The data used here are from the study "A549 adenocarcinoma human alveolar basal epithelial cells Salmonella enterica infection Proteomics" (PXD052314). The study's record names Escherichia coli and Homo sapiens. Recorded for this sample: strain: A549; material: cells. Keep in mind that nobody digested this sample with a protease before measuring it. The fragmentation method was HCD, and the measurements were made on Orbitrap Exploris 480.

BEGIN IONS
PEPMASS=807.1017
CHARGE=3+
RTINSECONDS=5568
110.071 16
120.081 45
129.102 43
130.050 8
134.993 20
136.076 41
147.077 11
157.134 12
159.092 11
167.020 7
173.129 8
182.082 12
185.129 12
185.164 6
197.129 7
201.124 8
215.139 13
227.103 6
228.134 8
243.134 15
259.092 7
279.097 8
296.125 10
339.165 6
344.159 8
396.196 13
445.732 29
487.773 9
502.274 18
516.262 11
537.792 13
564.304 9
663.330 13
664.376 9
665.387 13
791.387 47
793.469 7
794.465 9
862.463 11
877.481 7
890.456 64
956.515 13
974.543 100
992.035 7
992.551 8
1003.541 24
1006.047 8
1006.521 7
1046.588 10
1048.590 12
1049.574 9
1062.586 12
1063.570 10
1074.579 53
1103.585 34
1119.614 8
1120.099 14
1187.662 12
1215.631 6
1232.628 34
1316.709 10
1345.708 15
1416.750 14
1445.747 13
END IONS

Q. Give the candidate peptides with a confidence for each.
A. RDMLFQVLALEEPNVRVLNY (confidence 99%)

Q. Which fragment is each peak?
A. 974.543 = y8, 890.456 = b7, 1074.579 = b9, 791.387 = b6, 120.081 = immonium F, 136.076 = immonium Y, 1232.628 = y10, 1103.585 = y9, 445.732 = b7^2, 1003.541 = b8, 502.274 = b8^2, 1345.708 = y11, 243.134 = internal LE, 1416.750 = y12, 215.139 = internal LE-CO, 1445.747 = b12, 956.515 = b16^2, 663.330 = b5, 537.792 = b9^2, 396.196 = b6^2, 1187.662 = b10, 1062.586 = b18^2, 157.134 = internal LA-CO, 185.129 = internal LA, 182.082 = y1, 862.463 = a7, 516.262 = b4, 1046.588 = a9, 1316.709 = b11, 296.125 = y2, 664.376 = y5, 487.773 = y8^2, 279.097 = y2-NH3, 1006.047 = b17^2, 1119.614 = b19^2, 228.134 = internal QV, 877.481 = y7, 259.092 = internal EE, 227.103 = internal EP

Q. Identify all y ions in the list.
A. y1, y2, y5, y7, y8, y9, y10, y11 and y12.